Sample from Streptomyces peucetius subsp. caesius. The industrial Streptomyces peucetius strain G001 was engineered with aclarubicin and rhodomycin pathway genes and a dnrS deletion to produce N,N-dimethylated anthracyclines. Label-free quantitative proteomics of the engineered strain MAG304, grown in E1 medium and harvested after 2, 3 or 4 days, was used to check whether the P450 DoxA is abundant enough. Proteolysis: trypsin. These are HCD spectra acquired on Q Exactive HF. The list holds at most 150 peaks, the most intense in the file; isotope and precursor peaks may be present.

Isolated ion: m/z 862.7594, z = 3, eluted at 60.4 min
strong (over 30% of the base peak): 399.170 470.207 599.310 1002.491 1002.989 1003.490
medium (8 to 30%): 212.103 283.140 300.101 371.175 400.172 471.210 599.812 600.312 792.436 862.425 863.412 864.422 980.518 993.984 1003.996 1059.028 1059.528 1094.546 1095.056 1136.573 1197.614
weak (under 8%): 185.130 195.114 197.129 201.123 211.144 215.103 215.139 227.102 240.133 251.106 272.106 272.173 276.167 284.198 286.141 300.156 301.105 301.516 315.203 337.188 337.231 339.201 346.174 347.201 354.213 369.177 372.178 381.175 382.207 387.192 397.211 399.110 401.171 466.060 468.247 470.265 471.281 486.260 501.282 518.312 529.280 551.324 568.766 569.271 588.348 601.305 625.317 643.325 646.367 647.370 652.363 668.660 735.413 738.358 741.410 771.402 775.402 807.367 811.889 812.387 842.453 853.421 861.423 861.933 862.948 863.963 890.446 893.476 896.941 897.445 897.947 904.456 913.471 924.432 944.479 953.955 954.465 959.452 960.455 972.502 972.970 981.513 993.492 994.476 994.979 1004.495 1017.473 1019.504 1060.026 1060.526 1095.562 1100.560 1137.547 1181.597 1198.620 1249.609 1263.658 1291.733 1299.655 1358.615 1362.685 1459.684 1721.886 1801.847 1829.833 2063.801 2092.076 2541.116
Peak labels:
185.13	int. AI
211.14	int. IP
212.10	int. PN
272.11	a3
283.14	int. PNA
284.20	int. VAI
300.10	b3
301.11	b3 isotope
371.18	a4
372.18	a4 isotope
382.21	int. PNAV
399.17	b4
400.17	b4 isotope
470.21	b5
471.21	b5 isotope
501.28	y4-NH3
518.31	y4
529.28	int. PNAVF
599.31	y10 2+
599.81	y10 2+ isotope
600.31	y10 2+ 2nd isotope
646.37	y6
647.37	y6 isotope
738.36	y12 2+
811.89	y13 2+
812.39	y13 2+ isotope
896.94	y15 2+
897.45	y15 2+ isotope
897.95	y15 2+ 2nd isotope
904.46	y8
953.96	y16 2+
954.47	y16 2+ isotope
993.49	y17-H2O 2+
993.98	y17-NH3 2+
1002.49	y17 2+
1002.99	y17 2+ isotope
1003.49	y17 2+ 2nd isotope
1004.00	y17 2+ 3rd isotope
1059.03	y18 2+
1059.53	y18 2+ isotope
1060.03	y18 2+ 2nd isotope
1060.53	y18 2+ 3rd isotope
1094.55	y19 2+
1095.06	y19 2+ isotope
1095.56	y19 2+ 2nd isotope
1197.61	y10
1198.62	y10 isotope
Best candidate: C(+39.99)GVVAIPNAVFYDHREEGAPFVR
Match confidence: favoured